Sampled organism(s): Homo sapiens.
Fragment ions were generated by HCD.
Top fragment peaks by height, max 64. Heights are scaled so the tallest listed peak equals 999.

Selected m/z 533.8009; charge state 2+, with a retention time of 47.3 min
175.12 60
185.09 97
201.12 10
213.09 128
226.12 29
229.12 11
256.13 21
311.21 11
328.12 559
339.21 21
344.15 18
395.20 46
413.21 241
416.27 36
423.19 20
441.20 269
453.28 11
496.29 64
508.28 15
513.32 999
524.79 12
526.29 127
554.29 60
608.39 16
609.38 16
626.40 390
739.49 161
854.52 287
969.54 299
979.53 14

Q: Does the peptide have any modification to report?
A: No.

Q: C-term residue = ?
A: R = arginine.

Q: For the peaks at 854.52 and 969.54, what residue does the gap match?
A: The distance between the peaks is 115.02, which fits the residue mass of aspartate (D), 115.03.

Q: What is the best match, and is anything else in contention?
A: PDDILPGALR
P(correct): 99%

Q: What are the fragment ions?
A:
* 175.12 = y1+ +R
* 416.27 = y4+ +GAL
* 513.32 = y5+ +P
* 626.40 = y6+ +L
* 739.49 = y7+ +I
* 854.52 = y8+ +D
* 969.54 = y9+ +D
* 213.09 = b2+ +PD
* 328.12 = b3+ +D
* 441.20 = b4+ +I
* 554.29 = b5+ +L
* 496.29 = y5-NH3+
* 609.38 = y6-NH3+
* 423.19 = b4-H2O+
* 185.09 = a2+
* 413.21 = a4+
* 526.29 = a5+
* 524.79 = p-H2O++
* 201.12 = int. DI-CO
* 226.12 = int. PGA
* 229.12 = int. DI
* 339.21 = int. LPGA
* 344.15 = int. DDI

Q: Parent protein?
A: Ethanolamine kinase 2 (ETNK2, Q9NVF9), residues 60 to 69.

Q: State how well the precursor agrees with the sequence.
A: The error is +5.0 ppm relative to the theoretical m/z of 533.7982.